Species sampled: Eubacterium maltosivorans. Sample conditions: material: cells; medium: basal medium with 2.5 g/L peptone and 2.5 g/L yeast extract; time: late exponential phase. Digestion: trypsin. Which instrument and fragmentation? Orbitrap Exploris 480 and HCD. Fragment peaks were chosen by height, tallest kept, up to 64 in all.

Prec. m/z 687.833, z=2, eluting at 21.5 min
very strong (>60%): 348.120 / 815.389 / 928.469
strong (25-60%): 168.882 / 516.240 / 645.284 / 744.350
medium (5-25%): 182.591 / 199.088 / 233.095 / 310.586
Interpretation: MTDVLAVEPEDR (prob. 99%)
PTMs: none | Share of listed intensity explained: 80% | Bonds covered: 7 of 11 | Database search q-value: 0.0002 | Protein: Amino acid-binding protein (CPZ25_004275, A0A4P9C5E1) | Residues: 68-79 | Neutral mass: 1373.651 Da
Fragment matches: 815.389 (y7); 928.469 (y8); 348.120 (b3); 516.240 (y4); 744.350 (y6); 645.284 (y5); 233.095 (b2)